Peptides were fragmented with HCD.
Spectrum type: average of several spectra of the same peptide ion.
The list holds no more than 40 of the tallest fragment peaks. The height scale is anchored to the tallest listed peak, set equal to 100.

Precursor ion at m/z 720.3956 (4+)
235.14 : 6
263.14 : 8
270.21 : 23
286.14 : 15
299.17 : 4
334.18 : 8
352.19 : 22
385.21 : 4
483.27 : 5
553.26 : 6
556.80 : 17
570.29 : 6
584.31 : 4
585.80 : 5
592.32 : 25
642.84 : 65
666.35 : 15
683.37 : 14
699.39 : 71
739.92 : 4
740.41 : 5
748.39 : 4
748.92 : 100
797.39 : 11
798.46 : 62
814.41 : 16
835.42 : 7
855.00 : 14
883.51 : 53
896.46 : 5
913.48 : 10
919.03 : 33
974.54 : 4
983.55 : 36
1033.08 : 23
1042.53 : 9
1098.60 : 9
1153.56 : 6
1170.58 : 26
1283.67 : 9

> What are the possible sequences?
* VGEVANLMVEAGLVVLTAFISPHRAER | very high, 99%

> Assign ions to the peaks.
483.27 = y8++; 556.80 = y9++ +F; 592.32 = y10++ +A; 642.84 = y11++ +T; 699.39 = y12++ +L; 748.92 = y13++ +V; 798.46 = y14++ +V; 855.00 = y15++ +L; 883.51 = y16++ +G; 919.03 = y17++ +A; 983.55 = y18++ +E; 1033.08 = y19++ +V; 1098.60 = y20++ +M; 286.14 = b3 +VGE; 385.21 = b4 +V; 570.29 = b6 +AN; 683.37 = b7 +L; 814.41 = b8 +M; 913.48 = b9 +V; 1042.53 = b10 +E; 1170.58 = b12 +AG; 1283.67 = b13 +L; 748.39 = y6-NH3; 835.42 = y7-NH3; 739.92 = y13-H2O++; 740.41 = y13-NH3++; 974.54 = y18-H2O++; 553.26 = b6-NH3; 666.35 = b7-NH3; 797.39 = b8-NH3; 896.46 = b9-NH3; 1153.56 = b12-NH3; 299.17 = int. ANL

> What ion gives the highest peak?
At m/z 748.92: y13++, corresponding to the last 13 residues (VLTAFISPHRAER), charge 2+.

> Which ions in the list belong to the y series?
y8, y9, y10, y11, y12, y13, y14, y15, y16, y17, y18, y19 and y20.

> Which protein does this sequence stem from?
Adenylyl-sulfate kinase (cysC, P0A6J1), residues 89 to 115.